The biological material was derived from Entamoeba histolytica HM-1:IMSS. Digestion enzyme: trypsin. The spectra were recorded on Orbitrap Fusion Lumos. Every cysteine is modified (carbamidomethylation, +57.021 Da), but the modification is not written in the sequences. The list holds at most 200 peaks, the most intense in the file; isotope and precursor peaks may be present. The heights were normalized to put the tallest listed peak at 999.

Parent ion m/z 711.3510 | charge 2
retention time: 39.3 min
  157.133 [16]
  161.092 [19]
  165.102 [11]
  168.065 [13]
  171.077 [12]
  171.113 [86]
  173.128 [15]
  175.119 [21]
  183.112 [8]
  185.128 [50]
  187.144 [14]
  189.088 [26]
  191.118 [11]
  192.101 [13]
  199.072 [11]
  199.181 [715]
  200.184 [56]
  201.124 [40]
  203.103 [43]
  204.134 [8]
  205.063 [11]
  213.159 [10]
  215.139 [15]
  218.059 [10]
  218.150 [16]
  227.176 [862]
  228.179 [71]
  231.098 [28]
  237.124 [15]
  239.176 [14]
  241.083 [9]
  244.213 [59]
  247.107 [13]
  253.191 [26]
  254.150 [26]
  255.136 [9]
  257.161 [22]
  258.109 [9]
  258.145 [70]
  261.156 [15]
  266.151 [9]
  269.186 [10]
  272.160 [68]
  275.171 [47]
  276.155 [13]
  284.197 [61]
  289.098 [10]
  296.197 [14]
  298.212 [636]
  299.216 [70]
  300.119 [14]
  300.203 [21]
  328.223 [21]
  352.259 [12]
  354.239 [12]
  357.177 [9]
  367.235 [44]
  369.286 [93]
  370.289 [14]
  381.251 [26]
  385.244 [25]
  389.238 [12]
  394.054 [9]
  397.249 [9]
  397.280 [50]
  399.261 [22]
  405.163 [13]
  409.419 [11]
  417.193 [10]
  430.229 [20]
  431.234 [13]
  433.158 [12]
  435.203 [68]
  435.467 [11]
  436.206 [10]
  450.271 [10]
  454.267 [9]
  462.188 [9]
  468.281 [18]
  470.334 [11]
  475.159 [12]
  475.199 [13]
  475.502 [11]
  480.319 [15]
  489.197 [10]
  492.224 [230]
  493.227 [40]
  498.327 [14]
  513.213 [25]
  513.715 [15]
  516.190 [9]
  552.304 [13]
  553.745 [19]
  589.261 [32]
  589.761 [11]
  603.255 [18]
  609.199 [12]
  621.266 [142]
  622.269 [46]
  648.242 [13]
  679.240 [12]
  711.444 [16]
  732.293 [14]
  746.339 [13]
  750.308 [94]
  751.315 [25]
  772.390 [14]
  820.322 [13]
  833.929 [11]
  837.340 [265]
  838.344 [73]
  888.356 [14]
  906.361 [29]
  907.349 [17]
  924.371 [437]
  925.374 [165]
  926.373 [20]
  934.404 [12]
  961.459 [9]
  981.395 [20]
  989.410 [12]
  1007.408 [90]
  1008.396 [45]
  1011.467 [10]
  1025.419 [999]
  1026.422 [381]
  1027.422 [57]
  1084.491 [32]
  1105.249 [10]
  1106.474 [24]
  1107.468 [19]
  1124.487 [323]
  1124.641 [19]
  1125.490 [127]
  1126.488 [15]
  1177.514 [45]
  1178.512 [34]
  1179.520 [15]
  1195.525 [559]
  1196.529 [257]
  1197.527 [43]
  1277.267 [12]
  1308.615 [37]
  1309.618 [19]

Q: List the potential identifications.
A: LLAVTSSEEGCQK [near certain]

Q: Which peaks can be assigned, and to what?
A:
275.171 → y2
435.203 → y3
492.224 → y4
621.266 → y5
750.308 → y6
837.340 → y7
924.371 → y8
1025.419 → y9
513.213 → y9 2+
1124.487 → y10
1195.525 → y11
1308.615 → y12
227.176 → b2
298.212 → b3
397.280 → b4
498.327 → b5
257.161 → y2-H2O
258.145 → y2-NH3
417.193 → y3-H2O
475.199 → y4-NH3
603.255 → y5-H2O
732.293 → y6-H2O
906.361 → y8-H2O
907.349 → y8-NH3
1007.408 → y9-H2O
1008.396 → y9-NH3
1106.474 → y10-H2O
553.745 → y10-H2O 2+
1177.514 → y11-H2O
589.261 → y11-H2O 2+
480.319 → b5-H2O
199.181 → a2
369.286 → a4
470.334 → a5
157.133 → internal LA-CO
161.092 → internal TS-CO
171.077 → internal TS-H2O
171.113 → internal AV
173.128 → internal VT-CO
183.112 → internal VT-H2O
185.128 → internal LA
189.088 → internal TS
201.124 → internal VT
218.059 → internal GC
254.150 → internal AVT-H2O
272.160 → internal AVT
284.197 → internal LAV
289.098 → internal CQ
385.244 → internal LAVT
405.163 → internal TSSE
433.158 → internal SSEE
475.159 → internal EGCQ
200.184 → a2 iso1
228.179 → b2 iso1
299.216 → b3 iso1
370.289 → a4 iso1
436.206 → y3 iso1
493.227 → y4 iso1
513.715 → y9 2+ iso1
589.761 → y11-H2O 2+ iso1
622.269 → y5 iso1
751.315 → y6 iso1
838.344 → y7 iso1
925.374 → y8 iso1
926.373 → y8 iso2
1026.422 → y9 iso1
1027.422 → y9 iso2
1107.468 → y10-H2O iso1
1125.490 → y10 iso1
1126.488 → y10 iso2
1178.512 → y11-H2O iso1
1179.520 → y11-H2O iso2
1196.529 → y11 iso1
1197.527 → y11 iso2
1309.618 → y12 iso1

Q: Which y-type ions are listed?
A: y2, y3, y4, y5, y6, y7, y8, y9, y10, y11 and y12.

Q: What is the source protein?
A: Filopodin, putative (EHI_167130, C4LYB3), residues 655 to 667.